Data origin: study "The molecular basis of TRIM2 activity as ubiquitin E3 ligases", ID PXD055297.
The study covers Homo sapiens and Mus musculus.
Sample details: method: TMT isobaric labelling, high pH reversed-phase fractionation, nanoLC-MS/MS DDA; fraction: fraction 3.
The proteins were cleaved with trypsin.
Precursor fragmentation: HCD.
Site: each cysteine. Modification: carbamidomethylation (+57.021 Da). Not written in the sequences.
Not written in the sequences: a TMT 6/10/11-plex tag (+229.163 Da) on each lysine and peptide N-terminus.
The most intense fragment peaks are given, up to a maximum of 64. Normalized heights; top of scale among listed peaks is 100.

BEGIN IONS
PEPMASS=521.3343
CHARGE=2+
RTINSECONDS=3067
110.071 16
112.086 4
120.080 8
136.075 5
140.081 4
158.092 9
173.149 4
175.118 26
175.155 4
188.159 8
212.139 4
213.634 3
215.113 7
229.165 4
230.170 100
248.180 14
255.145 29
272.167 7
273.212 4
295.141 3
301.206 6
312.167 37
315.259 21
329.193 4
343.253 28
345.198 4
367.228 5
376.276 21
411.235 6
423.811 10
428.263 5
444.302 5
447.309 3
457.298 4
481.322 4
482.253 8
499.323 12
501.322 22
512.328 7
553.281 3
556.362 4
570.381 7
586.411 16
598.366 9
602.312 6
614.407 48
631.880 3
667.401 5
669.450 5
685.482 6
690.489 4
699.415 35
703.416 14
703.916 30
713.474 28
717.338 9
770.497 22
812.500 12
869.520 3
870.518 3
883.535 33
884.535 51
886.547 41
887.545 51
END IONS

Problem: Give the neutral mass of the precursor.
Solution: 1040.654 Da, calculated as (m/z − 1.00728) × 2.

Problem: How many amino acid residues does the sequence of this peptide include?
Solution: Peptide length = 8 residues.

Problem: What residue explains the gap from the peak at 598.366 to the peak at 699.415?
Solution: The spacing comes out at 101.049. That corresponds to threonine (T), residue mass 101.048.

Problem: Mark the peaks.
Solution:
y1 175.118
y3 329.193
y4 428.263
y6 598.366
y7 699.415
b1 343.253
b2 444.302
b3 501.322
b4 614.407
b5 713.474
b6 770.497
y1-NH3 158.092
y2-NH3 255.145
y3-NH3 312.167
y4-NH3 411.235
a1 315.259
a4 586.411
a5 685.482
prec-H2O 2+ 512.328
R-NH3 immonium 112.086
tag ion 230.170

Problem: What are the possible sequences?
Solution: ITGLVGPR
Confidence: 0.99